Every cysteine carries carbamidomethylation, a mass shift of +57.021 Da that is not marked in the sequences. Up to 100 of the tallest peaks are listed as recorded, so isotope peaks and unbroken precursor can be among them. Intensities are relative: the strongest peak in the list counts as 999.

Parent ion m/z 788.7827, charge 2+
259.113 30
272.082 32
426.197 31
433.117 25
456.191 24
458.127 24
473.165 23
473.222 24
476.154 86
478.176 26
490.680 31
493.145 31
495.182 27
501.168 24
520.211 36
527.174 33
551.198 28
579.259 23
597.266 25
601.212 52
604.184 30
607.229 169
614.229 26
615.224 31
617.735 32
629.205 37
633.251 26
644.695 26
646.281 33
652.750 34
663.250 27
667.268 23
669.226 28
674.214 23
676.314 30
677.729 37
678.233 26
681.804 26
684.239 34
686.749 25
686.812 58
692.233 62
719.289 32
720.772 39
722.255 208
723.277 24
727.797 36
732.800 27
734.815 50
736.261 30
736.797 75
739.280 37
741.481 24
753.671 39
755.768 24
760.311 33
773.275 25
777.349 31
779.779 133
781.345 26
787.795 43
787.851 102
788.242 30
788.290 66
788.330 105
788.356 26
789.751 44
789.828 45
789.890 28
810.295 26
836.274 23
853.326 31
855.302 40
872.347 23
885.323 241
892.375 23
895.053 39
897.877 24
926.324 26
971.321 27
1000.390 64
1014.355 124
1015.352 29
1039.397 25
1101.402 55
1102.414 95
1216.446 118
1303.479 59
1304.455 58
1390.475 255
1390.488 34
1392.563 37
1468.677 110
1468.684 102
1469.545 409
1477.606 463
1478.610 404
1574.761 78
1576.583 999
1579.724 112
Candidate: DASSDSEYDSDDDR, probability 99%
Calculated mass: 1575.5445 Da
Bonds covered: 8 of 13
Protein's organism: Mus musculus
What each peak is:
y7 885.32
y6 722.26
y5 607.23
prec-H2O++ 779.78
y8 1014.36
y10 1216.45
b5 476.15
b7 692.23
y11 1303.48
y9 1101.40
b8 855.30
y12 1390.49
y8 isotope 1015.35
y9++ 551.20
internal DSDD 433.12
y12-H2O++ 686.75
b7-H2O 674.21

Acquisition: The sample material stems from Mus musculus. Proteins interacting with YBX1 were immunoprecipitated from total lysate of mouse bone marrow myeloma cells using a YBX1 antibody and identified by mass spectrometry. The sample: material: bone marrow myeloma cells; treatment: immunoprecipitation with anti-YBX1 antibody; extract: YBX1 immunoprecipitate, in-gel trypsin digest. Protein digestion was performed with trypsin. Fragmentation by CID; spectra measured on Q Exactive HF.